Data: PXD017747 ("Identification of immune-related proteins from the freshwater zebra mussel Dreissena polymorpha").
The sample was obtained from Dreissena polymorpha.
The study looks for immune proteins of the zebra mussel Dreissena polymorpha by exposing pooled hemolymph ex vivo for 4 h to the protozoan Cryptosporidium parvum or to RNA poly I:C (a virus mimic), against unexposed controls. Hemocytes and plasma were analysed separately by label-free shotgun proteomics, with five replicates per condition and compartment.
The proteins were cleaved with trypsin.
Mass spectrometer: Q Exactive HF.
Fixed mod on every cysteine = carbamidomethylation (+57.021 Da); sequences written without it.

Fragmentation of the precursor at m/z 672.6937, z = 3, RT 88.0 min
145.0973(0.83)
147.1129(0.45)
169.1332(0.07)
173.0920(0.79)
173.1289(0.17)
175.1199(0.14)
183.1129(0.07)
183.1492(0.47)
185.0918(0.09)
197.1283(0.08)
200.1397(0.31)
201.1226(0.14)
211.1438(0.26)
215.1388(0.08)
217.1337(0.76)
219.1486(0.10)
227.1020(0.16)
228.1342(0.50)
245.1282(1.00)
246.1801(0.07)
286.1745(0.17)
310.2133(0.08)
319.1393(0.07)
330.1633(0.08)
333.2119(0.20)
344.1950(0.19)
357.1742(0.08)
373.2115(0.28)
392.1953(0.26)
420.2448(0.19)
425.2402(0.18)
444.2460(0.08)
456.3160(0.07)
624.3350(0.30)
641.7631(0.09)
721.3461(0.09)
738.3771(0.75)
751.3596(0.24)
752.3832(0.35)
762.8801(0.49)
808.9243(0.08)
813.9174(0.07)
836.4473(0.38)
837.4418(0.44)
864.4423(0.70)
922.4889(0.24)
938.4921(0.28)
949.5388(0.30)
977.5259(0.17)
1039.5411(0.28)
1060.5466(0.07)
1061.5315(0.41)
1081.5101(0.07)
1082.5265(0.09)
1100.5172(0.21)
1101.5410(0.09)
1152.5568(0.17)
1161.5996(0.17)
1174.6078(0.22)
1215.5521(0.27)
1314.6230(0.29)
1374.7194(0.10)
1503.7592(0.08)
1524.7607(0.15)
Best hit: TALNIESLITTVNGFSSVK and a sodium ion in place of a proton (+21.982 Da), position not fixed by the fragments (confidence 0.90)
From protein: Fibrinogen C-terminal domain-containing protein (DPMN_008971, A0A9D4RXT6) | Species: Dreissena polymorpha | Neutral mass: 2015.059 Da
What each peak is:
- 147.1129: y1
- 246.1801: y2
- 333.2119: y3
- 420.2448: y4
- 624.3350: y6
- 738.3771: y7
- 837.4418: y8
- 938.4921: y9
- 1039.5411: y10
- 1503.7592: y14
- 752.3832: y14^2
- 808.9243: y15^2
- 922.4889: y17^2
- 173.0920: b2
- 286.1745: b3
- 751.3596: b7
- 864.4423: b8
- 977.5259: b9
- 721.3461: y7-17
- 1161.5996: b11-18
- 1374.7194: b13-18
- 145.0973: a2
- 836.4473: a8
- 173.1289: int. SL-28
- 183.1129: int. SL-18
- 197.1283: int. IT-18
- 200.1397: int. LN-28
- 201.1226: int. SL
- 215.1388: int. IT
- 228.1342: int. LN
- 319.1393: int. NGF